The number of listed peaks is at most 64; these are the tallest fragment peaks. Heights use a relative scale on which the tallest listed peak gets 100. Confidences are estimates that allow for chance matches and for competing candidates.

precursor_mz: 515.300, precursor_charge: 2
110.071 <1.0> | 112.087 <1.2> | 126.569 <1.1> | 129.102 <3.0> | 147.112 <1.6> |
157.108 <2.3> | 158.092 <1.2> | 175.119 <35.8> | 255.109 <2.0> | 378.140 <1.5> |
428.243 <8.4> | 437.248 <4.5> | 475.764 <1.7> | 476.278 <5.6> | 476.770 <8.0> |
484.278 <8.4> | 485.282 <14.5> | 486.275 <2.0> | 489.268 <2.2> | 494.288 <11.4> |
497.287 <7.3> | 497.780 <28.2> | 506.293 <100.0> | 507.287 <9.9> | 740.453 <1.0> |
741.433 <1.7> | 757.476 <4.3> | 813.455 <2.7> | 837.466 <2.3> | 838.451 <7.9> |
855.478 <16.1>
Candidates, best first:
#1 RINRVTDR - 0.90
Chemical formula: C41H76N18O13; Calculated mass: 1028.5839 Da; Cleavages seen: 3 of 7; Taxon: Homo sapiens; Residues the ladder does not order: I2-T6
Fragment matches:
- y1 +R, 175.119
- y7++, 437.248
- b6, 740.453
- b7 +D, 855.478
- b7++, 428.243
- y1-H2O, 157.108
- y1-NH3, 158.092
- b7-H2O, 837.466
- b7-NH3, 838.451
- prec-H2O++, 506.293
- imm R-NH3, 112.087

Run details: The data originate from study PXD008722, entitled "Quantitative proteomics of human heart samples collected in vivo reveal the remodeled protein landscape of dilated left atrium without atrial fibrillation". The sample originates from Homo sapiens. The protease used was trypsin. Precursors were fragmented using HCD; instrument: Q Exactive.